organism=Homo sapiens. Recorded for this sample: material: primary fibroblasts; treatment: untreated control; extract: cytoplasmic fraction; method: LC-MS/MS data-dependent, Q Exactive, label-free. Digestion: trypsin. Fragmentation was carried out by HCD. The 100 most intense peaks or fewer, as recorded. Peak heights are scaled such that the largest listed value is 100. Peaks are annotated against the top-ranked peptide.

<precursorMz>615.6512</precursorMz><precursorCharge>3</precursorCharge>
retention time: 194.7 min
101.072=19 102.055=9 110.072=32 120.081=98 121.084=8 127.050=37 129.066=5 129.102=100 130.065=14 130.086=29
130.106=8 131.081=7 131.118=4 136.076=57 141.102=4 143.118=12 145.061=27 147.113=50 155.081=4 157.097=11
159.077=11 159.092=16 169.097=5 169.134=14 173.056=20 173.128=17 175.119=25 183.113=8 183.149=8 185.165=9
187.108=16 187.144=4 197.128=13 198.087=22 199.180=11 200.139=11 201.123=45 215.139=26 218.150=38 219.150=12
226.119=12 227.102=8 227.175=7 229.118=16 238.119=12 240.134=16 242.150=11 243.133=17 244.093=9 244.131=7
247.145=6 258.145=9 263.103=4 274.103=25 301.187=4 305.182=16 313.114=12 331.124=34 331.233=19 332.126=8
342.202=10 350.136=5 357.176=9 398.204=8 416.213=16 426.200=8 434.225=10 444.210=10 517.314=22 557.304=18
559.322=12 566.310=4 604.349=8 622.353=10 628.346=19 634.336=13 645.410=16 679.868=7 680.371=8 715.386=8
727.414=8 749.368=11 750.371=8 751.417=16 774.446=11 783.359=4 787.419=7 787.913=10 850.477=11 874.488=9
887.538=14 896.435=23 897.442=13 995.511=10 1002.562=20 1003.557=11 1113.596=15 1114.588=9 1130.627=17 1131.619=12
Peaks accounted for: 147.113 (y1 +K); 218.150 (y2 +A); 331.233 (y3 +L); 517.314 (y4 +W); 645.410 (y5 +K); 774.446 (y6 +E); 887.538 (y7 +L); 1002.562 (y8 +D); 1130.627 (y9 +Q); 622.353 (y10 2+ +I); 679.868 (y11 2+ +D); 715.386 (y12 2+ +A); 787.419 (y14 2+ +GS); 173.056 (b2 +GD); 129.102 (y1-H2O); 130.086 (y1-NH3); 200.139 (y2-H2O); 201.123 (y2-NH3); 1113.596 (y9-NH3); 557.304 (y9-NH3 2+); 145.061 (a2); 244.131 (a3); 274.103 (int SAD); 331.124 (int GSAD); 357.176 (int DIQ); 101.072 (Q immonium); 102.055 (E immonium); 159.092 (W immonium); 130.106 (y1-H2O 13C); 332.126 (int GSAD 13C); 680.371 (y11 2+ 13C); 1003.557 (y8 13C)
Peptide matches:
- GDVGSADIQDLEKWLAK | almost certain, 99%
Modified residues: none | Theoretical neutral mass: 1843.9316 Da | Precursor error: +0.1 ppm | Matched intensity: 42% | Source protein: Signal recognition particle receptor subunit beta (SRPRB, Q9Y5M8) | Taxon: Homo sapiens | Precursor neutral mass: 1843.932 Da | Order not fixed by the main ion series: G1-D2, G4-S5